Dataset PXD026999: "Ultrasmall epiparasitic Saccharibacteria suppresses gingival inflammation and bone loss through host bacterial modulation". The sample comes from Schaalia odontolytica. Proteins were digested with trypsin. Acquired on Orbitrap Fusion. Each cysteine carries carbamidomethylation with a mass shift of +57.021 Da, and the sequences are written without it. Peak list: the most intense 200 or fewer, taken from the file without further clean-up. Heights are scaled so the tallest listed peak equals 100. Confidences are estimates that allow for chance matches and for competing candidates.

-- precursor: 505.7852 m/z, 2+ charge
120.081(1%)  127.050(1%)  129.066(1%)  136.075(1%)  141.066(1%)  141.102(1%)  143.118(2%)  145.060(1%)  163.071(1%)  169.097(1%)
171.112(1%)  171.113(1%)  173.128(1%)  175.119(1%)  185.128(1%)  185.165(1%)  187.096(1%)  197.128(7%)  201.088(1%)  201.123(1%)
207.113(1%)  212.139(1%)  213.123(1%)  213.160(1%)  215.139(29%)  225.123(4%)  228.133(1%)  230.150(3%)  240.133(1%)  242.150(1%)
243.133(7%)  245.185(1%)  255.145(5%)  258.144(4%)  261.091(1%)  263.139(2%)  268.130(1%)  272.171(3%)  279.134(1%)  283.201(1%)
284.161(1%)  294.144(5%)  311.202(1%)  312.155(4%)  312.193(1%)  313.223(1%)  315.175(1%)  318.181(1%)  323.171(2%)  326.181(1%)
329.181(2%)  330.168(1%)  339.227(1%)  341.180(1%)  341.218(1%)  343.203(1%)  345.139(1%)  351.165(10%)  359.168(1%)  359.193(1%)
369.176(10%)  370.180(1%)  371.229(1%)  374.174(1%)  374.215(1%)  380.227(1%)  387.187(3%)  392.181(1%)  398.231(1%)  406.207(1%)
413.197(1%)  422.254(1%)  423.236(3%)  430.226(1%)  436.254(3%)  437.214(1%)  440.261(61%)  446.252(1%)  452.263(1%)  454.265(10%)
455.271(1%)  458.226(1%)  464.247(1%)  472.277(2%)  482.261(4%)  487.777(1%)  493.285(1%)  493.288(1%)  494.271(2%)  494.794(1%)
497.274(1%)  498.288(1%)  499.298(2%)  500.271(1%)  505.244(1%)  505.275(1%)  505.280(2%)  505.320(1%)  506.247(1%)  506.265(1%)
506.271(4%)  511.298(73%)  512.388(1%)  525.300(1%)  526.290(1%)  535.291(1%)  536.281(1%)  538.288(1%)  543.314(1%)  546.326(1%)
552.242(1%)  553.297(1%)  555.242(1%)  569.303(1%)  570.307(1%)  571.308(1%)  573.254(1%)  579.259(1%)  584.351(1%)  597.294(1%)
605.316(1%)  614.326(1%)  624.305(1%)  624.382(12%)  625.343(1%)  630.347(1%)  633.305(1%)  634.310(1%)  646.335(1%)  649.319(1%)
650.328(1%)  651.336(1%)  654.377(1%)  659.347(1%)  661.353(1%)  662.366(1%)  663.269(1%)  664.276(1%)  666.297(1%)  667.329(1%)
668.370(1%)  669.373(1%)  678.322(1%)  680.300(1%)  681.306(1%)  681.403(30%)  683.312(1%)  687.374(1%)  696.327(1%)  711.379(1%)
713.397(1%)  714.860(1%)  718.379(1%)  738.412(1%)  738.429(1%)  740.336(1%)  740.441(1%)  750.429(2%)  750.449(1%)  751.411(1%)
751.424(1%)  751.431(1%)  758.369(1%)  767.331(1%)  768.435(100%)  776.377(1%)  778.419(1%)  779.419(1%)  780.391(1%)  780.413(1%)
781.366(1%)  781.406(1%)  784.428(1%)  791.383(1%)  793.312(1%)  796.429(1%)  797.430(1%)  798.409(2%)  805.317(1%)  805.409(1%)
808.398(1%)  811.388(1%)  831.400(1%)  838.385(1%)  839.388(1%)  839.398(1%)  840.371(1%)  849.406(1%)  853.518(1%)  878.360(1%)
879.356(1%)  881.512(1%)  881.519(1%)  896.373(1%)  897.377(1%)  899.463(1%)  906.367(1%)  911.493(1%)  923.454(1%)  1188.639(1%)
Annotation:
175.119	y1
272.171	y2
440.261	y4
511.298	y5
624.382	y6
681.403	y7
768.435	y8
881.519	y9
243.133	b2
330.168	b3
387.187	b4
500.271	b5
571.308	b6
255.145	y2-17
326.181	y3-17
422.254	y4-18
423.236	y4-17
494.271	y5-17
750.429	y8-18
751.411	y8-17
225.123	b2-18
312.155	b3-18
369.176	b4-18
482.261	b5-18
553.297	b6-18
215.139	a2
359.193	a4
472.277	a5
543.314	a6
497.274	prec-17^2
127.050	internal-SG-18
141.102	internal-AP-28
143.118	internal-GI-28
145.060	internal-SG
169.097	internal-AP
171.113	internal-GI
173.128	internal-LS-28
185.128	internal-IA
201.123	internal-LS
240.133	internal-APA
242.150	internal-GIA
258.144	internal-LSG
329.181	internal-SGIA
371.229	internal-LSGI
370.180	b4-18 iso1
Possible identities:
- ELSGIAPAPR (confidence 0.99)
Modifications: none | Formula: C44H75N13O14 | Mass error: +0.2 ppm | Peptide ends: one end was not made by the enzyme | Order not shown by the fragments: P7-A8